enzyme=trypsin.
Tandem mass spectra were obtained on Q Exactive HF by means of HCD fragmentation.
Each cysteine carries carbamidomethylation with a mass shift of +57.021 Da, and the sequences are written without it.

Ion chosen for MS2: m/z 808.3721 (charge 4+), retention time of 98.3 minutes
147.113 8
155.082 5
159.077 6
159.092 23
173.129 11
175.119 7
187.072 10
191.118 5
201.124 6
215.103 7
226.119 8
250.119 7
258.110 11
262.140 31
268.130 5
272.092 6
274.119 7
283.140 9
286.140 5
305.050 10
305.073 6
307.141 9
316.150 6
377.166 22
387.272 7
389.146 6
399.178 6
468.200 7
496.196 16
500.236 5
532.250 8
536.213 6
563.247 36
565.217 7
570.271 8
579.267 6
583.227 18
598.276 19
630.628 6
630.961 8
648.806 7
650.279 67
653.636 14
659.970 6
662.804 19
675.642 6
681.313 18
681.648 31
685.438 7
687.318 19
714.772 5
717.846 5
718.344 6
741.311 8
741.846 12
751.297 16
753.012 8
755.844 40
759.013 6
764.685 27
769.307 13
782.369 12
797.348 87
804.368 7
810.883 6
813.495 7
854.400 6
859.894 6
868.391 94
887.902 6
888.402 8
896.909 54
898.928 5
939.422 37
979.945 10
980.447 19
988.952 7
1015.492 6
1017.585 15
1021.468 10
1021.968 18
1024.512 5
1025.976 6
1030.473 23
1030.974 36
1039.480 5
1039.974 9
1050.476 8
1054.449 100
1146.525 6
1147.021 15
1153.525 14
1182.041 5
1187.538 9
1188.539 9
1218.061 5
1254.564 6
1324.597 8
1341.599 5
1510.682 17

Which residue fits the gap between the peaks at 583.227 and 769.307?
Taking the difference yields 186.080, in agreement with tryptophan (W), residue mass 186.079.

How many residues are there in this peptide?
28 amino acid residues.

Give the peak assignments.
1054.449 y9; 868.391 y7; 797.348 y6; 650.279 y5; 896.909 b15^2; 755.844 b12^2; 939.422 y8; 1030.974 b18-H2O^2 isotope; 563.247 y4; 262.140 y2; 764.685 b20^3; 159.092 immonium W; 1030.473 b18-H2O^2; 377.166 y3; 598.276 b15^3; 662.804 b11^2; 980.447 b17-NH3^2; 583.227 b5; 1510.682 b12; 751.297 b6-H2O; 496.196 b4; 1147.021 b20^2 isotope; 1153.525 y10; 769.307 b6; 173.129 TV-CO internal; 258.110 DAA internal; 187.072 DA internal; 979.945 b17-H2O^2; 283.140 PQG internal; 1188.539 b10 isotope; 1187.538 b10; 1039.974 b18^2 isotope; 888.402 b15-NH3^2; 147.113 y1; 1324.597 b11; 226.119 PQ internal; 630.961 b16^3 isotope; 1050.476 b9; 741.311 a6; 565.217 b5-H2O; 468.200 a4; 215.103 VD internal; 804.368 b13^2; 274.119 SW internal; 988.952 b17^2; 159.077 DA-CO internal; 630.628 b16^3; 579.267 b14^3; 201.124 TV internal; 1146.525 b20^2; 536.213 FSWD internal; 389.146 SWD internal; 399.178 y6^2; 887.902 b15-H2O^2; 316.150 TVD internal; 1254.564 y11; 155.082 GP internal; 500.236 PSTVD internal; 1182.041 b21^2; 1039.480 b18^2; 268.130 PST-H2O internal; 286.140 PST internal; 1341.599 y12

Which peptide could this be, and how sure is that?
DGWHSWPIAHHWPQGPSTVDAAFSWDDK [0.99]

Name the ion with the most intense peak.
The ion y9 accounts for m/z 1054.449: the last 9 residues (DAAFSWDDK), charge 1+.

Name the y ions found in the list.
y1, y2, y3, y4, y5, y6, y7, y8, y9, y10, y11 and y12.